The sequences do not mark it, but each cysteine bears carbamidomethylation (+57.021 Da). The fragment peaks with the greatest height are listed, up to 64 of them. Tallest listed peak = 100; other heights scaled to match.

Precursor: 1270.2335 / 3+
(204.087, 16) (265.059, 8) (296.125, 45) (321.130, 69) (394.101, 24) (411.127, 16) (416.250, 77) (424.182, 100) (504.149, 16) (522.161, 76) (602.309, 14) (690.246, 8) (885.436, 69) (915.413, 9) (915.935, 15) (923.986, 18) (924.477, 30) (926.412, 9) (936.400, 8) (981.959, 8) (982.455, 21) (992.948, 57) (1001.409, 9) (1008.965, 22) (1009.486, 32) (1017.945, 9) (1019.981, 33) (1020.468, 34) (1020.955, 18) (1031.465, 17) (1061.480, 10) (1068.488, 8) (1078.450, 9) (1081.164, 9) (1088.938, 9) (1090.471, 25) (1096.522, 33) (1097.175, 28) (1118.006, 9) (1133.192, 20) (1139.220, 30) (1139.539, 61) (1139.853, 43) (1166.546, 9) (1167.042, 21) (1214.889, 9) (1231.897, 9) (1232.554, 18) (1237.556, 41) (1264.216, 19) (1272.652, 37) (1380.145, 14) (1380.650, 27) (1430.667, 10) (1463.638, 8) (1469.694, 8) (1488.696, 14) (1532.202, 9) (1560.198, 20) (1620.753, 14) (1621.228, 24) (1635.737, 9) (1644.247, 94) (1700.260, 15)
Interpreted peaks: b2 (265.059); b3-H3PO4 (296.125); b3 (394.101); y4 (416.250); b4-H3PO4 (424.182); b4-H2O (504.149); b4 (522.161); y6 (602.309); b6 (690.246); y9 (885.436); y10-H2O (982.455); y23-NH3(2+) (1008.965); y26(2+) (1167.042); p-H3PO4(3+) (1237.556); p-H2O(3+) (1264.216); y30(2+) (1380.145); y30(2+)+i (1380.650); y31(2+) (1430.667); y34(2+) (1560.198); y36-NH3(2+) (1635.737); y36(2+) (1644.247)
Candidate peptides:
1. S[+79.9663]PEQPAGSDTPSELVLSGHGPAAEASGAAGDPADADPATK	0.90
PTMs: phosphorylation on S1 | Calculated monoisotopic mass: 3807.6749 Da | Explained intensity: 46% | Bonds covered: 10 of 39 | Taxon: Rattus norvegicus | Order not fixed by the main ion series: S1-P2, P5-A6, G7-D9, P11-L14, V15-D31, P32-D34, A35-D36, P37-K40

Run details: The material is from Rattus norvegicus. Conditions of this sample: strain: Sprague-Dawley; material: primary hippocampal neurons; extract: streptavidin pull-down of biotinylated proteins. The peptides result from digestion with trypsin. Fragmentation: HCD.